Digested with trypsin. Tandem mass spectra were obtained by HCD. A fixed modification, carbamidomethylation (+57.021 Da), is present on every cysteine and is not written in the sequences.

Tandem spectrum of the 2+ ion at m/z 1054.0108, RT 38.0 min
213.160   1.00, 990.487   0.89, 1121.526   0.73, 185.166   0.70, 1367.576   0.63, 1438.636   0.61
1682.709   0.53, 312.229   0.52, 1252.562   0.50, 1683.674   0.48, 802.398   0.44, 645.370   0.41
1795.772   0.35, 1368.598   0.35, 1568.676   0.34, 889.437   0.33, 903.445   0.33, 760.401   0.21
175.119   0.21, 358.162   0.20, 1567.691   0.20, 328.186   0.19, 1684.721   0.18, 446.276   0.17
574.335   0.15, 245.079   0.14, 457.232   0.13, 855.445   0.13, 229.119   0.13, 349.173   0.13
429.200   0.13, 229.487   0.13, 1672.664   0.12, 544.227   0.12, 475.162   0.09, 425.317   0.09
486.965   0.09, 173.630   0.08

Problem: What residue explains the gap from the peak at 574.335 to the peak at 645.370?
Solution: Taking the difference yields 71.035, in agreement with alanine (A), residue mass 71.037.

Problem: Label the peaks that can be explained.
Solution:
b2: 213.160
y9: 990.487
y10: 1121.526
a2: 185.166
y12: 1367.576
y13: 1438.636
y15: 1682.709
b3: 312.229
y11: 1252.562
y6: 645.370
y16: 1795.772
y8: 889.437
y7: 760.401
y1: 175.119
internal LDE: 358.162
y14: 1567.691
internal VLD: 328.186
y4: 446.276
y5: 574.335
internal DE: 245.079
internal VLDE: 457.232
b8: 855.445
internal LD: 229.119
internal LDEA: 429.200
b4: 425.317

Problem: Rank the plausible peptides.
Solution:
  LVVLDEADMMTEDAQSALR: near certain, 99%

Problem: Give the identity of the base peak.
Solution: m/z 213.160 = b2; the first 2 residues (LV), charge 1+.

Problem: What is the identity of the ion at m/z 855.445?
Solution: Ion b8 is the peak at m/z 855.445: the first 8 residues (LVVLDEAD), charge 1+.

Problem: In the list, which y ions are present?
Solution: y1, y4, y5, y6, y7, y8, y9, y10, y11, y12, y13, y14, y15 and y16.